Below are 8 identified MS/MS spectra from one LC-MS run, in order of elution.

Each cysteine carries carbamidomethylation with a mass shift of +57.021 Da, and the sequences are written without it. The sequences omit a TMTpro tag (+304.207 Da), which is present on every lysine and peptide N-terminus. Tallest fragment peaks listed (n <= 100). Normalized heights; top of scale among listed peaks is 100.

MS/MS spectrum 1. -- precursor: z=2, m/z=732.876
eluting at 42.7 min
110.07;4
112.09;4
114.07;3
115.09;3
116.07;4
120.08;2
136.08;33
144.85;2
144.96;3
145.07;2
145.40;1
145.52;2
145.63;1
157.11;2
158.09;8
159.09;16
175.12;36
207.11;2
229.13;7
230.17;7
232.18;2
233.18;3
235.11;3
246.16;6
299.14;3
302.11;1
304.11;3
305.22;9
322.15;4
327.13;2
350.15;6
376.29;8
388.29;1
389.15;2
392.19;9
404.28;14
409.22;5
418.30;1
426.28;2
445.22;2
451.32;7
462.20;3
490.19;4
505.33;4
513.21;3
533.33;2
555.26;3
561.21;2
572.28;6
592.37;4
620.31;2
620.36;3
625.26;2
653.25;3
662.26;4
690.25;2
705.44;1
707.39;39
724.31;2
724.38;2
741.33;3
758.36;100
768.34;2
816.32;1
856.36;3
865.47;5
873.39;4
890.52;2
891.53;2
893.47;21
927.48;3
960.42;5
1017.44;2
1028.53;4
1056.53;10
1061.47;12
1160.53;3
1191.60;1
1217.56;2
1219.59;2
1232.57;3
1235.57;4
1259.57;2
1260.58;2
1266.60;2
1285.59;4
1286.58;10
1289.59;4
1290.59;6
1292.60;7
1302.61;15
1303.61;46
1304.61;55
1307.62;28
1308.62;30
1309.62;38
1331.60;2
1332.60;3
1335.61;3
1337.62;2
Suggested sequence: VTSDWYYAR - almost certain
Chemical formula: C62[13C]7H98N14[15N]2O19
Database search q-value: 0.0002
Precursor neutral mass: 1463.737 Da
Labelled peaks:
* 112.09 = Imm-R-NH3
* 136.08 = Imm-Y
* 157.11 = y1-H2O
* 158.09 = y1-NH3
* 159.09 = Imm-W
* 175.12 = y1
* 207.11 = int(YA-CO)
* 229.13 = y2-NH3
* 235.11 = int(YA)
* 246.16 = y2
* 299.14 = int(YY-CO)
* 302.11 = int(DW)
* 304.11 = int(TSD)
* 305.22 = cleaved tag
* 322.15 = int(WY-CO)
* 327.13 = int(YY)
* 350.15 = int(WY)
* 376.29 = a1
* 389.15 = int(SDW)
* 392.19 = y3-NH3
* 404.28 = b1
* 409.22 = y3
* 490.19 = int(TSDW)
* 505.33 = b2
* 513.21 = int(WYY)
* 555.26 = y4-NH3
* 572.28 = y4
* 707.39 = b4
* 741.33 = y5-NH3
* 758.36 = y5
* 856.36 = y6-NH3
* 865.47 = a5
* 873.39 = y6
* 893.47 = b5
* 960.42 = y7
* 1028.53 = a6
* 1056.53 = b6
* 1061.47 = y8
* 1191.60 = a7
* 1219.59 = b7

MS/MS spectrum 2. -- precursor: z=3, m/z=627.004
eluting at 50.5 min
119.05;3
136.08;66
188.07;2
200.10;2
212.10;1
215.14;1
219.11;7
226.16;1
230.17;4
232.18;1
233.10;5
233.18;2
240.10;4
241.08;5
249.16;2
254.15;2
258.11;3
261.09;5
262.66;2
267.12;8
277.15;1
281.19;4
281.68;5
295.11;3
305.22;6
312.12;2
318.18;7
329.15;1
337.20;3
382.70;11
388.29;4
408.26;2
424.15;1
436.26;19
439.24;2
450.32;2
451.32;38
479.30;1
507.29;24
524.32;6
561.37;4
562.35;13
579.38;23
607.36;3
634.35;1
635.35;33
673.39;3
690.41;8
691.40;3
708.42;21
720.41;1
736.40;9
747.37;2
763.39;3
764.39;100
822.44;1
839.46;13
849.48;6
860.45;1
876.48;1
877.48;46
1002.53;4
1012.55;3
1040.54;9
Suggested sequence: MAQELYMEQK - almost certain
Chemical formula: C70[13C]14H137N15[15N]4O24S2
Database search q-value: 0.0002
Precursor neutral mass: 1877.990 Da
Labelled peaks:
* 136.08 = Imm-Y
* 200.10 = int(AQ)
* 226.16 = y1++
* 233.10 = int(ME-CO)
* 240.10 = int(QE-H2O)
* 249.16 = int(LY-CO)
* 258.11 = int(QE)
* 261.09 = int(ME)
* 267.12 = int(YM-CO)
* 277.15 = int(LY)
* 281.68 = y2-NH3++
* 295.11 = int(YM)
* 305.22 = cleaved tag
* 329.15 = int(AQE)
* 408.26 = a1
* 424.15 = int(YME)
* 436.26 = b1
* 451.32 = y1
* 479.30 = a2
* 507.29 = b2
* 561.37 = y2-H2O
* 562.35 = y2-NH3
* 579.38 = y2
* 607.36 = a3
* 635.35 = b3
* 690.41 = y3-H2O
* 708.42 = y3
* 736.40 = a4
* 747.37 = b4-NH3
* 764.39 = b4
* 822.44 = y4-NH3
* 839.46 = y4
* 849.48 = a5
* 860.45 = b5-NH3
* 877.48 = b5
* 1002.53 = y5
* 1012.55 = a6
* 1040.54 = b6

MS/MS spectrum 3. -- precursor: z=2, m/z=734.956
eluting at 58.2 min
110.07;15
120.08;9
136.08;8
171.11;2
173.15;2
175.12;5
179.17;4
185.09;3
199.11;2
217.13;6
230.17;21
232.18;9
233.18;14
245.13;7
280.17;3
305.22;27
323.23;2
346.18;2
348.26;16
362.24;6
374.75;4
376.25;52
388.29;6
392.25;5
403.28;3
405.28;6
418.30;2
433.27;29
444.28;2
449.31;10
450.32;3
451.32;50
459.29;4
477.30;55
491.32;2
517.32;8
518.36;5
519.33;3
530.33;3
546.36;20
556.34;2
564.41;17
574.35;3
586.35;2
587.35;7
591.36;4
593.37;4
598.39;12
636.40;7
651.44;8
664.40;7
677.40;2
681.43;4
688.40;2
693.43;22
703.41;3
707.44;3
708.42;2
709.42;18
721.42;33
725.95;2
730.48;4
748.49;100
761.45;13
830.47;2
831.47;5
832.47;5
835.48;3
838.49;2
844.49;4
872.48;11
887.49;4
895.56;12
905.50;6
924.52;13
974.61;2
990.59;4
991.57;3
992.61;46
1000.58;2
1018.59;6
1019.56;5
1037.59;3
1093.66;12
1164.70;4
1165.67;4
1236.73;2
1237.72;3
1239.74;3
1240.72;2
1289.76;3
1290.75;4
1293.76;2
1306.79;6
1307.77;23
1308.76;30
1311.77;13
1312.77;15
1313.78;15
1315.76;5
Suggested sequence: ATPFPSLK - almost certain
Chemical formula: C57[13C]14H115N11[15N]4O17
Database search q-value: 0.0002
Precursor neutral mass: 1467.897 Da
Labelled peaks:
* 120.08 = Imm-F
* 171.11 = int(TP-CO)
* 185.09 = int(PS)
* 199.11 = int(TP)
* 217.13 = int(PF-CO)
* 245.13 = int(PF)
* 305.22 = cleaved tag
* 346.18 = int(TPF)
* 348.26 = a1
* 374.75 = y4++
* 376.25 = b1
* 449.31 = a2
* 451.32 = y1
* 459.29 = b2-H2O
* 477.30 = b2
* 546.36 = a3
* 556.34 = b3-H2O
* 564.41 = y2
* 574.35 = b3
* 651.44 = y3
* 693.43 = a4
* 703.41 = b4-H2O
* 721.42 = b4
* 725.95 = precursor-H2O++
* 730.48 = y4-H2O
* 748.49 = y4
* 887.49 = b6-H2O
* 895.56 = y5
* 905.50 = b6
* 974.61 = y6-H2O
* 990.59 = a7
* 992.61 = y6
* 1000.58 = b7-H2O
* 1018.59 = b7
* 1093.66 = y7
Apparently also in the isolation window: GAIYYFK/2 at m/z 735.44, with b2 433.27, y2 598.39, b4 709.42, y3 761.45, b5 872.48, y4 924.52, b6 1019.56

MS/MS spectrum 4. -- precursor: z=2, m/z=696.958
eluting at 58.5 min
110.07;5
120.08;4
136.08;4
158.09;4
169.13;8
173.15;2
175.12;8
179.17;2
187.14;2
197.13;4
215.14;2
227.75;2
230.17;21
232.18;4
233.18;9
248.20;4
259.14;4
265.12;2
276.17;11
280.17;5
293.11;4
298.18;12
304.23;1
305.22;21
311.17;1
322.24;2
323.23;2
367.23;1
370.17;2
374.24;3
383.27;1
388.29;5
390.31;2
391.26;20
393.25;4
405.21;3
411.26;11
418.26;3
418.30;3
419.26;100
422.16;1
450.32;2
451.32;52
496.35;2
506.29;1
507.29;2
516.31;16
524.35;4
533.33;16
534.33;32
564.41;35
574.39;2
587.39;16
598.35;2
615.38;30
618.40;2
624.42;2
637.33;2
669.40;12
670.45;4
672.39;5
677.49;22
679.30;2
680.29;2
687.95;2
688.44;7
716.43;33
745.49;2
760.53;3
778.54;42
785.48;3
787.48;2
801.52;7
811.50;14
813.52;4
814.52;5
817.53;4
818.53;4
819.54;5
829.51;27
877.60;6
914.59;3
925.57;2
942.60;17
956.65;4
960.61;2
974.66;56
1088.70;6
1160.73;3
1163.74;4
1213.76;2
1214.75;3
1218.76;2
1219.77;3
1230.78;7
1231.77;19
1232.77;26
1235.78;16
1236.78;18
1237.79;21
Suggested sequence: NPVTLLK - almost certain
Chemical formula: C52[13C]14H115N11[15N]4O16
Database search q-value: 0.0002
Precursor neutral mass: 1391.901 Da
Labelled peaks:
* 169.13 = int(PV-CO)
* 187.14 = int(TL-CO)
* 197.13 = int(PV)
* 215.14 = int(TL)
* 280.17 = int(PVT-H2O)
* 298.18 = int(PVT)
* 305.22 = cleaved tag
* 391.26 = a1
* 411.26 = int(PVTL)
* 419.26 = b1
* 451.32 = y1
* 516.31 = b2
* 524.35 = int(PVTLL)
* 564.41 = y2
* 587.39 = a3
* 598.35 = b3-NH3
* 615.38 = b3
* 677.49 = y3
* 687.95 = precursor-H2O++
* 688.44 = precursor-NH3++
* 716.43 = b4
* 760.53 = y4-H2O
* 778.54 = y4
* 801.52 = a5
* 811.50 = b5-H2O
* 829.51 = b5
* 877.60 = y5
* 914.59 = a6
* 925.57 = b6-NH3
* 942.60 = b6
* 956.65 = y6-H2O
* 974.66 = y6

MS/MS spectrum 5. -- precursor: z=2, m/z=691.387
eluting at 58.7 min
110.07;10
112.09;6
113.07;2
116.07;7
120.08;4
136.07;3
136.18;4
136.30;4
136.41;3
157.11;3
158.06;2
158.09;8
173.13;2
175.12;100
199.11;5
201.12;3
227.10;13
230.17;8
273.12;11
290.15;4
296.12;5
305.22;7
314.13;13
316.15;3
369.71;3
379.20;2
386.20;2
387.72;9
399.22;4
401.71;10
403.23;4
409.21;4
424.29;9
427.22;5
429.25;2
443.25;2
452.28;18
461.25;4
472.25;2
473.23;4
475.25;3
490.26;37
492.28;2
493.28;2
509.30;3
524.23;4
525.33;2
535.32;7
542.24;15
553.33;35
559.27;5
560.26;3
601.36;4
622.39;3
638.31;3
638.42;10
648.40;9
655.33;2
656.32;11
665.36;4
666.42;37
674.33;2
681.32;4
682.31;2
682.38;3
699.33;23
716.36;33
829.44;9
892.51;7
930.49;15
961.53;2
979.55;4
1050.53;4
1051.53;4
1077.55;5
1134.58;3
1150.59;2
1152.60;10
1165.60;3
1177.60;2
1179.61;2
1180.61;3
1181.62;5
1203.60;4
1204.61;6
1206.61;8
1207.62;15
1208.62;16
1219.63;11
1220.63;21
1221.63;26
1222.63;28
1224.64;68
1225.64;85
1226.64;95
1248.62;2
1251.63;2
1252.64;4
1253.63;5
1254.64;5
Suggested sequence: FTIPESLDR - almost certain
Chemical formula: C56[13C]7H101N13[15N]2O19
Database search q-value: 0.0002
Precursor neutral mass: 1380.759 Da
Labelled peaks:
* 112.09 = Imm-R-NH3
* 120.08 = Imm-F
* 157.11 = y1-H2O
* 158.09 = y1-NH3
* 175.12 = y1
* 273.12 = y2-NH3
* 290.15 = y2
* 296.12 = int(PES-H2O)
* 305.22 = cleaved tag
* 314.13 = int(PES)
* 316.15 = int(SLD)
* 386.20 = y3-NH3
* 403.23 = y3
* 424.29 = a1
* 427.22 = int(IPES)
* 452.28 = b1
* 472.25 = y4-H2O
* 473.23 = y4-NH3
* 490.26 = y4
* 525.33 = a2
* 535.32 = b2-H2O
* 542.24 = int(PESLD)
* 553.33 = b2
* 638.42 = a3
* 648.40 = b3-H2O
* 666.42 = b3
* 682.38 = precursor-H2O++
* 699.33 = y6-NH3
* 716.36 = y6
* 829.44 = y7
* 892.51 = b5
* 930.49 = y8
* 961.53 = b6-H2O
* 979.55 = b6

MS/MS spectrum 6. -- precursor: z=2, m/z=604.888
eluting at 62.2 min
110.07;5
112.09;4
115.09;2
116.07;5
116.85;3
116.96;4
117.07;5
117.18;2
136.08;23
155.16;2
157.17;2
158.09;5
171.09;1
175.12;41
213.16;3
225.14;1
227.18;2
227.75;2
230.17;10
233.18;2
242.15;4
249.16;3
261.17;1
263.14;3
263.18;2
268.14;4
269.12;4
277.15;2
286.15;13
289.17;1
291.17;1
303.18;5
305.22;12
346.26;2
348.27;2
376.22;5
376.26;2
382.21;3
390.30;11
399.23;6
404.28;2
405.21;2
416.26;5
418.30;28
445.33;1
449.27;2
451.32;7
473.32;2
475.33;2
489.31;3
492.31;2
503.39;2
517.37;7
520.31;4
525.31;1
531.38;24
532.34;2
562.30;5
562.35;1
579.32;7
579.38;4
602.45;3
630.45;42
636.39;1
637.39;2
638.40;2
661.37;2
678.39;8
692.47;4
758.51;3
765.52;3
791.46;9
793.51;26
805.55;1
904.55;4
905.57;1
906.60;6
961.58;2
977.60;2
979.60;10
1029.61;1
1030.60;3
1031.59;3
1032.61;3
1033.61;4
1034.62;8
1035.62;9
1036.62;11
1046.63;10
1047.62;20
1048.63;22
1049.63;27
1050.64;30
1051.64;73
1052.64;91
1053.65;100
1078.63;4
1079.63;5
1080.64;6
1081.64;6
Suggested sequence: LIVYLQR - almost certain
Chemical formula: C51[13C]7H98N12[15N]2O13
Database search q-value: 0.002
Precursor neutral mass: 1207.761 Da
Labelled peaks:
* 112.09 = Imm-R-NH3
* 136.08 = Imm-Y
* 158.09 = y1-NH3
* 175.12 = y1
* 286.15 = y2-NH3
* 303.18 = y2
* 305.22 = cleaved tag
* 376.22 = int(IVY)
* 390.30 = a1
* 399.23 = y3-NH3
* 405.21 = int(YLQ)
* 416.26 = y3
* 418.30 = b1
* 489.31 = int(IVYL)
* 503.39 = a2
* 531.38 = b2
* 562.30 = y4-NH3
* 579.32 = y4
* 602.45 = a3
* 630.45 = b3
* 661.37 = y5-NH3
* 678.39 = y5
* 765.52 = a4
* 793.51 = b4
* 906.60 = b5

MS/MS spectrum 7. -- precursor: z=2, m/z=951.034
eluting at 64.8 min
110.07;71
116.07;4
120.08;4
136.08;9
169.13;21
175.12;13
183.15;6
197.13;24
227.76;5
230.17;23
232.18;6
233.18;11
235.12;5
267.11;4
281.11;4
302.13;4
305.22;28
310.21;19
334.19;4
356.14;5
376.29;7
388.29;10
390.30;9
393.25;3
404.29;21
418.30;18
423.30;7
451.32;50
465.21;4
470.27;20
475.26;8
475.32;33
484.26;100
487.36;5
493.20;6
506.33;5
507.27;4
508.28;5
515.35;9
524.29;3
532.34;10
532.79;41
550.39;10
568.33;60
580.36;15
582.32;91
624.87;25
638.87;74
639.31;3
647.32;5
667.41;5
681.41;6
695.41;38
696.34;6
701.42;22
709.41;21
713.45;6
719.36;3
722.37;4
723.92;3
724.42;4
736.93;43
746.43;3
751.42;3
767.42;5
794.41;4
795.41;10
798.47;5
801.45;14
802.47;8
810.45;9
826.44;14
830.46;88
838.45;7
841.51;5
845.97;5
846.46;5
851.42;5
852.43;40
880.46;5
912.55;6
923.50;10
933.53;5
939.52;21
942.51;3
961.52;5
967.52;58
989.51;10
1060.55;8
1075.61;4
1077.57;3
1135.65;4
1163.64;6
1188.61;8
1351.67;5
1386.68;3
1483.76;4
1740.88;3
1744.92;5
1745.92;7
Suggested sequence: INYMYAQYVK - highly likely
Chemical formula: C77[13C]14H139N15[15N]4O22S
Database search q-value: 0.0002
Precursor neutral mass: 1900.053 Da
Labelled peaks:
* 136.08 = Imm-Y
* 305.22 = cleaved tag
* 390.30 = a1
* 418.30 = b1
* 451.32 = y1
* 532.34 = b2
* 550.39 = y2
* 667.41 = a3
* 695.41 = b3
* 713.45 = y3
* 826.44 = b4
* 841.51 = y4
* 912.55 = y5
* 942.51 = precursor-NH3++
* 961.52 = a5
* 989.51 = b5
* 1060.55 = b6
* 1075.61 = y6
* 1188.61 = b7
* 1351.67 = b8
* 1483.76 = y9

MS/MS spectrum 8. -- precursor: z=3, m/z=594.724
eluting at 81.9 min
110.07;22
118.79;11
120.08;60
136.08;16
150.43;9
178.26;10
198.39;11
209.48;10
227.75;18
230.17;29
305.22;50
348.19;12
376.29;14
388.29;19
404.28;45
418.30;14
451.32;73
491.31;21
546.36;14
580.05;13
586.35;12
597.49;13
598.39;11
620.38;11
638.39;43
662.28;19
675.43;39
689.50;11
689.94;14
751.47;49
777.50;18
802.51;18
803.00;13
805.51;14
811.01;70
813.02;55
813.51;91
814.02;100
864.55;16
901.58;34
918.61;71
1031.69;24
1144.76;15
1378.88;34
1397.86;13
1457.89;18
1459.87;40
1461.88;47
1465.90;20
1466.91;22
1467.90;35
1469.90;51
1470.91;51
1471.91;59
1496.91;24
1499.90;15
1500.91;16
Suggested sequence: VSFLLPTLRK - almost certain
Chemical formula: C72[13C]14H146N16[15N]4O19
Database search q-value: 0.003
Precursor neutral mass: 1781.150 Da
Labelled peaks:
* 120.08 = Imm-F
* 305.22 = cleaved tag
* 348.19 = int(SFL)
* 376.29 = a1
* 404.28 = b1
* 451.32 = y1
* 491.31 = b2
* 620.38 = b3-H2O
* 638.39 = b3
* 689.94 = y9++
* 751.47 = b4
* 864.55 = b5
* 901.58 = y5-NH3
* 918.61 = y5
* 1031.69 = y6
* 1144.76 = y7
* 1378.88 = y9

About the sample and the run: The sample was prepared from Homo sapiens. Recorded for this sample: material: cells. Enzyme used for proteolysis: trypsin. These are HCD spectra.